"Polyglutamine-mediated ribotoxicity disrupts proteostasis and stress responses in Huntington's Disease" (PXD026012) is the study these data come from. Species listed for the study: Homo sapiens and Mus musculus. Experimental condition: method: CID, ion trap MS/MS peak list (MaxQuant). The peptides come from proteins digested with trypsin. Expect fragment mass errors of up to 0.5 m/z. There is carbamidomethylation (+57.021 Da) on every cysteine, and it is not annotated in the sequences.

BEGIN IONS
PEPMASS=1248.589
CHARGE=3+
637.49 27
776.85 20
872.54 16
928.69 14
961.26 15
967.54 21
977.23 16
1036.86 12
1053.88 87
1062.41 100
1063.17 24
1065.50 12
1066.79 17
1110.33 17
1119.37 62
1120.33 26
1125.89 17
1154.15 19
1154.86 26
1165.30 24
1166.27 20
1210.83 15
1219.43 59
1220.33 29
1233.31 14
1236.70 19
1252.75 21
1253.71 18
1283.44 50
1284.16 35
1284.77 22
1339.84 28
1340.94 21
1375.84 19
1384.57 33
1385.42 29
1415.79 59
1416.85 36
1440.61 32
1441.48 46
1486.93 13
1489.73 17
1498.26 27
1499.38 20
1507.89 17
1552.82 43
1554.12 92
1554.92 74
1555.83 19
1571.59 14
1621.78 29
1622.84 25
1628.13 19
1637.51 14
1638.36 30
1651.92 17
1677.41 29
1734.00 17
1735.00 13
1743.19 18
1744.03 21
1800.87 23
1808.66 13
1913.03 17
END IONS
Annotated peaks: 1062.41: y19 2+, 1554.12: b29 2+, 1053.88: y28 3+, 1119.37: y20 2+, 1219.43: y22 2+, 1415.79: y12, 1283.44: y23 2+, 1552.82: y13, 1416.85: y12 13C, 1384.57: y25 2+, 1440.61: y26 2+, 1621.78: b15, 1677.41: b31 2+, 1339.84: b25 2+, 637.49: y5, 1498.26: y27 2+, 1154.86: y31 3+, 1622.84: b15 13C, 1165.30: b22 2+, 967.54: y8, 1252.75: y11, 1628.13: b30 2+, 1743.19: b32 2+, 1253.71: y11 13C, 1734.00: b32-H2O 2+, 1507.89: b14, 1913.03: y17, 1651.92: y14, 1125.89: y30 3+, 1110.33: y20-H2O 2+, 1066.79: y9, 961.26: y26 3+, 1637.51: y29 2+, 928.69: y16 2+, 1036.86: b29 3+
Leading candidate: N[Ammonia-loss]NASTDYDLSDKSINPLGGFVHYGEVTNDFVMLK [very low]; or NN[Ammonia-loss]ASTDYDLSDKSINPLGGFVHYGEVTNDFVMLK [very low]
Precursor neutral mass: 3742.745 Da